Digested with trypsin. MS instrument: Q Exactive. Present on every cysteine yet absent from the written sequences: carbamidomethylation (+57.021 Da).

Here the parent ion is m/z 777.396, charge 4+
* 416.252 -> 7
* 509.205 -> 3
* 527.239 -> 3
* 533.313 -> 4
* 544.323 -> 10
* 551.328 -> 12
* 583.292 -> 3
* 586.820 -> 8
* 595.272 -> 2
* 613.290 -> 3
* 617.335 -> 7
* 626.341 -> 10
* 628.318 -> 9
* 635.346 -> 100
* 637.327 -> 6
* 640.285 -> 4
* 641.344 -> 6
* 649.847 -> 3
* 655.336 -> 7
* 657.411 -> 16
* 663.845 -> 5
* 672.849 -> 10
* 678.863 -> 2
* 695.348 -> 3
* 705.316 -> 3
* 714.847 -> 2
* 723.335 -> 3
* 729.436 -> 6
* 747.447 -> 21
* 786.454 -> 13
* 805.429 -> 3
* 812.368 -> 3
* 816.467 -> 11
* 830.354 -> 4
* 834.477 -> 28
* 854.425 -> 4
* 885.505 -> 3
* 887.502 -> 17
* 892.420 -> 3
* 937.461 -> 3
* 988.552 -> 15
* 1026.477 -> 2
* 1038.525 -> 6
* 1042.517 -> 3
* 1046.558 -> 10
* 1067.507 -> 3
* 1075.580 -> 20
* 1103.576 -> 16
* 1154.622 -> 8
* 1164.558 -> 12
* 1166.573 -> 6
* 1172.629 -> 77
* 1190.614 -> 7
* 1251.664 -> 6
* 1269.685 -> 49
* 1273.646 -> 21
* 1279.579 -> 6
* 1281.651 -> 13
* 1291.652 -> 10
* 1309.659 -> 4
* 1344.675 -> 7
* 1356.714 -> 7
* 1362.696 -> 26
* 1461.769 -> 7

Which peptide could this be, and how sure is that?
[-17.0265]-QLKPTPVSPDGSTAVDSSSPPSTTELQIQR (99%)

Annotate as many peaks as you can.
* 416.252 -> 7 ?
* 509.205 -> 3 ?
* 527.239 -> 3 ?
* 533.313 -> 4 b5-H2O+
* 544.323 -> 10 y4+
* 551.328 -> 12 b5+
* 583.292 -> 3 ?
* 586.820 -> 8 y10++
* 595.272 -> 2 ?
* 613.290 -> 3 int PPSTTE
* 617.335 -> 7 ?
* 626.341 -> 10 y11-H2O++
* 628.318 -> 9 ?
* 635.346 -> 100 y11++
* 637.327 -> 6 b13-H2O++
* 640.285 -> 4 ?
* 641.344 -> 6 ?
* 649.847 -> 3 ?
* 655.336 -> 7 ?
* 657.411 -> 16 y5+
* 663.845 -> 5 ?
* 672.849 -> 10 b14-H2O++
* 678.863 -> 2 y12++
* 695.348 -> 3 ?
* 705.316 -> 3 ?
* 714.847 -> 2 ?
* 723.335 -> 3 ?
* 729.436 -> 6 b7-H2O+
* 747.447 -> 21 b7+
* 786.454 -> 13 y6+
* 805.429 -> 3 ?
* 812.368 -> 3 ?
* 816.467 -> 11 b8-H2O+
* 830.354 -> 4 ?
* 834.477 -> 28 b8+
* 854.425 -> 4 ?
* 885.505 -> 3 ?
* 887.502 -> 17 y7+
* 892.420 -> 3 ?
* 937.461 -> 3 ?
* 988.552 -> 15 y8+
* 1026.477 -> 2 ?
* 1038.525 -> 6 ?
* 1042.517 -> 3 ?
* 1046.558 -> 10 b10+
* 1067.507 -> 3 ?
* 1075.580 -> 20 y9+
* 1103.576 -> 16 b11+
* 1154.622 -> 8 y10-H2O+
* 1164.558 -> 12 ?
* 1166.573 -> 6 ?
* 1172.629 -> 77 y10+
* 1190.614 -> 7 b12+
* 1251.664 -> 6 y11-H2O+
* 1269.685 -> 49 y11+
* 1273.646 -> 21 b13-H2O+
* 1279.579 -> 6 ?
* 1281.651 -> 13 ?
* 1291.652 -> 10 b13+
* 1309.659 -> 4 ?
* 1344.675 -> 7 b14-H2O+
* 1356.714 -> 7 y12+
* 1362.696 -> 26 b14+
* 1461.769 -> 7 b15+